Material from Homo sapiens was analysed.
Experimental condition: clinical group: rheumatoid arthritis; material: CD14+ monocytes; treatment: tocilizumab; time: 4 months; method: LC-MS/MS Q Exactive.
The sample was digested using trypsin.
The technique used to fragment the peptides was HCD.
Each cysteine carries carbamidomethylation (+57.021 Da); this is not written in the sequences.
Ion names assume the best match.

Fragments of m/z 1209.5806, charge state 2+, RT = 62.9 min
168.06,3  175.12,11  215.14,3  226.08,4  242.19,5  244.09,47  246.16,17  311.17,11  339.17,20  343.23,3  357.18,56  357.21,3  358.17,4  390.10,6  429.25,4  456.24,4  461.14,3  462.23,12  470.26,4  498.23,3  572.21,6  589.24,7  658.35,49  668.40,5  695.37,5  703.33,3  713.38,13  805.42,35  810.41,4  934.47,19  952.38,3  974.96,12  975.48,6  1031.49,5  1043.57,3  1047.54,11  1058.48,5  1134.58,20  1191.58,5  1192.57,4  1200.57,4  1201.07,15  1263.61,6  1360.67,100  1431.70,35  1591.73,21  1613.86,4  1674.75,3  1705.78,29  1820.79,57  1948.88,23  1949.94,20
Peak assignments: 175.12 [y1 +R]; 246.16 [y2 +A]; 462.23 [y4 +SE]; 658.35 [y6 +PV]; 805.42 [y7 +F]; 934.47 [y8 +E]; 1047.54 [y9 +I]; 1134.58 [y10 +S]; 1263.61 [y11 +E]; 1360.67 [y12 +P]; 1431.70 [y13 +A]; 1591.73 [y14 +C]; 1705.78 [y15 +N]; 1820.79 [y16 +D]; 1948.88 [y17 +K]; 974.96 [y17++]; 1031.49 [y18++ +L]; 244.09 [b2 +EN]; 357.18 [b3 +L]; 470.26 [b4 +L]; 713.38 [b6 +KD]; 1058.48 [b9 +NCA]; 358.17 [y3-NH3]; 226.08 [b2-H2O]; 339.17 [b3-H2O]; 695.37 [b6-H2O]; 1200.57 [parent-H2O++]; 1201.07 [parent-NH3++]; 242.19 [internal LK]; 357.21 [internal LKD]; 390.10 [internal DNC]; 461.14 [internal DNCA]; 703.33 [internal PESIEF]
Peptide: ENLLKDNCAPESIEFPVSEAR (0.99)
Calculated mass: 2417.1533 Da; Precursor mass error: -2.7 ppm; Explained intensity: 87%; From protein: Integrin beta-3 (ITGB3, P05106); Taxon: Homo sapiens; Neutral mass: 2417.147 Da